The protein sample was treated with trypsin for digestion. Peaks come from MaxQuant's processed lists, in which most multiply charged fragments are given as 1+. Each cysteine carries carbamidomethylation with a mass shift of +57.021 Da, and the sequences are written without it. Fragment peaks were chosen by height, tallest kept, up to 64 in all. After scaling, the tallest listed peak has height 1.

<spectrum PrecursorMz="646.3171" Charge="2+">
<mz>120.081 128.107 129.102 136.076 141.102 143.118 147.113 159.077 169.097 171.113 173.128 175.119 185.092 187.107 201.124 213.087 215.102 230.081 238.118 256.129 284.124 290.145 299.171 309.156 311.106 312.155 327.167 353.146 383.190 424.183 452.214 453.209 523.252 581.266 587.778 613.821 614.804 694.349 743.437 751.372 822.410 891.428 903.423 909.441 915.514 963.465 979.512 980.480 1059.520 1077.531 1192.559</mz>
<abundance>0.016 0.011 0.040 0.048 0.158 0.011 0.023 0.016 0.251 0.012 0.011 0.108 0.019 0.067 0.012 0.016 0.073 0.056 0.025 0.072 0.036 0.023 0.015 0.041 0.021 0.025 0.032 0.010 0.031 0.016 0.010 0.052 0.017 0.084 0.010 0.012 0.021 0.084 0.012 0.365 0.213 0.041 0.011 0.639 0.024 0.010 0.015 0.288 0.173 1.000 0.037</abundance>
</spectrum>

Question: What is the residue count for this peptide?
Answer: 12 residues in total.

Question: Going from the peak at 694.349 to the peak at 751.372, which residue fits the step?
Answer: The interval measures 57.023 and matches glycine (G), residue mass 57.021.

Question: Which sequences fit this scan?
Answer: VDPASAGLQYDR
Match probability: 0.99

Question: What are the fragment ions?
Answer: y1 at 175.12, y2 at 290.15, y3 at 453.21, y4 at 581.27, y5 at 694.35, y6 at 751.37, y7 at 822.41, y8 at 909.44, y9 at 980.48, y10 at 1077.53, y11 at 1192.56, b2 at 215.10, b3 at 312.16, b4 at 383.19, y8-H2O at 891.43, y10-H2O at 1059.52, y11-H2O^2 at 587.78, b5-H2O at 452.21, b6-H2O at 523.25, a2 at 187.11, PA-CO internal at 141.10, GL-CO internal at 143.12, AS internal at 159.08, PA internal at 169.10, GL internal at 171.11, DP-CO internal at 185.09, DP internal at 213.09, PAS-H2O internal at 238.12, PAS internal at 256.13, DPA internal at 284.12, GLQ internal at 299.17, PASA internal at 327.17, imm. Y at 136.08

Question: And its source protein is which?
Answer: Transportin-1 (LOC104239811, A0A1U7XLA3, Nicotiana sylvestris), residues 624 to 635; the same sequence is also encoded elsewhere (other genes: 3).

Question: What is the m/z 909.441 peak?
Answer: The annotation at m/z 909.441 is y8, which stands for the last 8 residues (SAGLQYDR), charge 1+.